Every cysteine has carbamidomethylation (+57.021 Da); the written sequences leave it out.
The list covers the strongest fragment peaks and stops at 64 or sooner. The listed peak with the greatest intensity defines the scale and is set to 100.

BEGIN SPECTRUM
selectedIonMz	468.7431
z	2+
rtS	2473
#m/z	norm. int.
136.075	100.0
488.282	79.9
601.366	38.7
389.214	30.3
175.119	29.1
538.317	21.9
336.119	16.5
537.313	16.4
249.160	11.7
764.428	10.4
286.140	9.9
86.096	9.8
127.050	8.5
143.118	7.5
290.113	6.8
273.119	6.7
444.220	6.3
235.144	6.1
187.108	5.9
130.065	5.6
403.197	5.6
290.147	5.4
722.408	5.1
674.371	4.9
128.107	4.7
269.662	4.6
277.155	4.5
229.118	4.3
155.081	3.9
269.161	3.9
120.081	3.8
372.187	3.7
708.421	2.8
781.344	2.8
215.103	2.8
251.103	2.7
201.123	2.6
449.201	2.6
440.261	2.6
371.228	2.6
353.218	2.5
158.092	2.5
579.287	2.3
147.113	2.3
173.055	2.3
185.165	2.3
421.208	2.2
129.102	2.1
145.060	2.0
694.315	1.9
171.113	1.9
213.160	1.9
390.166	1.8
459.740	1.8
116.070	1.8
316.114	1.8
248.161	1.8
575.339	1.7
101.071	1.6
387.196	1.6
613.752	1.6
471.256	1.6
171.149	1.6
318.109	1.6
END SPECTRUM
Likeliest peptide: GDYLVVDR (confidence 99%)
PTMs: none; Calculated monoisotopic mass: 935.4712 Da; Share of listed intensity explained: 68%; Bonds covered: 6 of 7; Organism: Pisum sativum; Residues whose order the peaks leave open: G1-D2
Interpreted peaks: immonium L/I = 86.096; immonium Y = 136.075; a2 = 145.060; y1-NH3 = 158.092; b2 = 173.055; y1 = 175.119; int LV-CO = 185.165; int VD-CO = 187.108; int LV = 213.160; int VD = 215.103; int YL-CO = 249.160; y2-NH3 = 273.119; int YL = 277.155; y2 = 290.147; b3-H2O = 318.109; b3 = 336.119; y3-NH3 = 372.187; y3 = 389.214; a4 = 421.208; b4 = 449.201; prec-H2O 2+ = 459.740; y4-NH3 = 471.256; y4 = 488.282; y5 = 601.366; y6 = 764.428

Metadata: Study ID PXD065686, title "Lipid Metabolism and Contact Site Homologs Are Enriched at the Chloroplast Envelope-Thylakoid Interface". Source organism: Lathyrus oleraceus. Sample conditions: material: chloroplast membrane fraction; extract: sucrose gradient membrane fraction, in-gel tryptic digest. Digestion of the proteins employed trypsin. The mass spectrometer used for acquisition was Orbitrap Eclipse.